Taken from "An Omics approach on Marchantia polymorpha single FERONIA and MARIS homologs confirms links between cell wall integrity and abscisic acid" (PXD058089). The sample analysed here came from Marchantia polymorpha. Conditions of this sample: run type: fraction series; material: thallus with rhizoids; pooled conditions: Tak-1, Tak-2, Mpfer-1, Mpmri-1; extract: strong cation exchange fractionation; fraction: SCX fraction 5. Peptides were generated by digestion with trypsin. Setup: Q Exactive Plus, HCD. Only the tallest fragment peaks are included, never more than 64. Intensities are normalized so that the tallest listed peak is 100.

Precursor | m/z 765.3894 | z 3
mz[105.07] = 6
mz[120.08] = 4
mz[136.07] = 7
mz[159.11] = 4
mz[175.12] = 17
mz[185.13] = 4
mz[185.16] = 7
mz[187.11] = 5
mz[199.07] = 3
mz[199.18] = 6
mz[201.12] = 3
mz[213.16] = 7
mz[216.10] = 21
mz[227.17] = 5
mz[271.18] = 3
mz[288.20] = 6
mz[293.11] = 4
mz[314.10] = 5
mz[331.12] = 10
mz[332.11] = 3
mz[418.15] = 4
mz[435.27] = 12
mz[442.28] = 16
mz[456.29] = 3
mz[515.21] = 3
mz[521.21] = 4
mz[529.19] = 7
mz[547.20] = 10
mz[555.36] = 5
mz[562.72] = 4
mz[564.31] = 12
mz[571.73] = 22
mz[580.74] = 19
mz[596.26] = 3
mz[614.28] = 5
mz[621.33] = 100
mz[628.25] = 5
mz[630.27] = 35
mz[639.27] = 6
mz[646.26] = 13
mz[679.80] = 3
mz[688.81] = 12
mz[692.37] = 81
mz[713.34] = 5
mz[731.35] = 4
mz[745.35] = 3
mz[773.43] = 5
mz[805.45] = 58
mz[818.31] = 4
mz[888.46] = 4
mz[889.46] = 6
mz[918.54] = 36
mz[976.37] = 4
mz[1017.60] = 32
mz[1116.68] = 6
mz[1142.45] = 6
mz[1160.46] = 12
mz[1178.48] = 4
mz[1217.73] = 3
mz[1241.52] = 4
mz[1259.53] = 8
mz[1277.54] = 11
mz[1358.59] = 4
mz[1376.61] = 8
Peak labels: 175.12: y1; 288.20: y2; 435.27: y3; 564.31: y4; 621.33: y5; 692.37: y6; 805.45: y7; 918.54: y8; 1017.60: y9; 1116.68: y10; 1217.73: y11; 216.10: b2; 331.12: b3; 418.15: b4; 547.20: b5; 646.26: b6; 818.31: b8; 976.37: b10; 1178.48: b12; 1277.54: b13; 1376.61: b14; 271.18: y2-17; 199.07: b2-17; 314.10: b3-17; 529.19: b5-18; 1160.46: b12-18; 1259.53: b13-18; 1358.59: b14-18; 185.13: internal LA; 185.16: internal VL-28; 199.18: internal LL-28; 201.12: internal TV; 213.16: internal VL; 227.17: internal LL; 332.11: internal DSE; 120.08: imm. F
Matches:
1. SQDSEVGDGTTTVVLLAGEFLR (99%)
PTMs: none
Calculated mass: 2293.1438 Da
Precursor error: +1.1 ppm
Intensity explained: 72%
Stretches of unproven order: S1-Q2, G7-D8, G9-T10